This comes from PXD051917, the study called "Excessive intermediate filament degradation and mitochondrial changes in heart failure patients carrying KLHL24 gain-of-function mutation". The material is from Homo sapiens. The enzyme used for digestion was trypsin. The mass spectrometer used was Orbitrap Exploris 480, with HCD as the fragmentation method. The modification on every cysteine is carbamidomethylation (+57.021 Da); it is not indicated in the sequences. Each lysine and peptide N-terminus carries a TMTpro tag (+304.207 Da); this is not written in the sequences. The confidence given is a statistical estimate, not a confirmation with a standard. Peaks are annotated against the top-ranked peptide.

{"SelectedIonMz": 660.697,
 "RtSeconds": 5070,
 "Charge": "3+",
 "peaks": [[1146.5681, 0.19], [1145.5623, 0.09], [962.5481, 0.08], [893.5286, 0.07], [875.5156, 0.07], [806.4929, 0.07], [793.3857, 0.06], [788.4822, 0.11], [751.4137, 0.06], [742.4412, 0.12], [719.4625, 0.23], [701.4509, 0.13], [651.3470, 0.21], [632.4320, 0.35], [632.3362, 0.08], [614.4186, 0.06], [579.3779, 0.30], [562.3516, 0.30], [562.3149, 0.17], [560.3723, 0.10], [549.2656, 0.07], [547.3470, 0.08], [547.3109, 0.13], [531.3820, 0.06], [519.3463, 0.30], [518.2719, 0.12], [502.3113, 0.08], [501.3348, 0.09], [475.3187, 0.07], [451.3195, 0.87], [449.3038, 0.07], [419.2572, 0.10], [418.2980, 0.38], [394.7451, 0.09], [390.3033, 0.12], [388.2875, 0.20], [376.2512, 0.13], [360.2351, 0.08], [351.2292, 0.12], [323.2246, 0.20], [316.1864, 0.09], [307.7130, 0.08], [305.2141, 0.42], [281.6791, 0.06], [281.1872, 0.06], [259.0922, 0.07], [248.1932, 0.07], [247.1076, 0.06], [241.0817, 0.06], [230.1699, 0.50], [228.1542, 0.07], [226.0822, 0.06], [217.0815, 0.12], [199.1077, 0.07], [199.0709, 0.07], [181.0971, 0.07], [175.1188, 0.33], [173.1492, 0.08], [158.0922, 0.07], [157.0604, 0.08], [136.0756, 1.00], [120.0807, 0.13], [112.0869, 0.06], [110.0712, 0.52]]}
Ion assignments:
y1 +K	451.3195
y2 +Q	579.3779
y3 +Y	742.4412
b1 +I	418.2980
b2 +T	519.3463
b3 +L	632.4320
b4 +S	719.4625
b5 +S	806.4929
b6 +S	893.5286
y2-NH3	562.3516
y2-NH3^2+	281.6791
b2-H2O	501.3348
b3-H2O	614.4186
b4-H2O	701.4509
b5-H2O	788.4822
b6-H2O	875.5156
b7-H2O	962.5481
a1	390.3033
SE-H2O internal	199.0709
SE internal	217.0815
EE-H2O internal	241.0817
EE internal	259.0922
imm Y	136.0756
whole tag	305.2141
Assignment: ITLSSSSEEYQK 0.99
Elemental formula: C74[13C]14H144N16[15N]4O30 | Explained intensity: 52% | Cleavages seen: 9 of 11 | Source protein: Protein mono-ADP-ribosyltransferase PARP12 (PARP12, Q9H0J9) | Protein positions: 501-512 | Protein's organism: Homo sapiens | Order not shown by the fragments: S7-E9